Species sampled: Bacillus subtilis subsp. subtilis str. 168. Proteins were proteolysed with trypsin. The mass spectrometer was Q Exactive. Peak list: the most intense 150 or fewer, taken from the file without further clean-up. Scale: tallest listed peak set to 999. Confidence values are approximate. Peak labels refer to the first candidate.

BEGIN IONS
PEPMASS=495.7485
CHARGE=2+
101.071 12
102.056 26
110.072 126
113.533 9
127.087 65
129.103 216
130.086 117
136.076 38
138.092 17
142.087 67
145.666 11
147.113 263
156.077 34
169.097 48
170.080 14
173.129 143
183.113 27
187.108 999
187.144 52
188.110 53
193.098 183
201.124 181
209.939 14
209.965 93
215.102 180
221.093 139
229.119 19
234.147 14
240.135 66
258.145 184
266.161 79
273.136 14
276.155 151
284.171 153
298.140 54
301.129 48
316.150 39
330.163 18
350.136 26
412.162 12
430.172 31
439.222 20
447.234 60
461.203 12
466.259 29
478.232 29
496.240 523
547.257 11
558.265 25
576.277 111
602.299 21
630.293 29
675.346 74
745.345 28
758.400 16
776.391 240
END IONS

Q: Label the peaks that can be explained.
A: 187.11 a2 | 147.11 y1 | 776.39 y6 | 129.10 y1-H2O | 201.12 internal VT | 215.10 b2 | 284.17 y2 | 173.13 internal VT-CO | 110.07 Imm-H | 130.09 y1-NH3 | 576.28 y4 | 266.16 y2-H2O | 675.35 y5 | 447.23 y3 | 298.14 b3-H2O | 188.11 a2 13C | 301.13 internal YH | 316.15 b3 | 136.08 Imm-Y | 430.17 internal EYH | 183.11 internal VT-H2O | 102.06 Imm-E | 558.27 y4-H2O | 229.12 internal VE | 330.16 internal TVE | 273.14 internal YH-CO | 412.16 internal EYH-H2O

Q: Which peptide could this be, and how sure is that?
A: {"DVTVEYHK": "high"}

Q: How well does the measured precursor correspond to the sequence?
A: The mass error is +0.6 ppm, as the calculated m/z is 495.7482.

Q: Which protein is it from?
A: Uncharacterized HTH-type transcriptional regulator YcbG (ycbG, P42239), residues 190 to 197.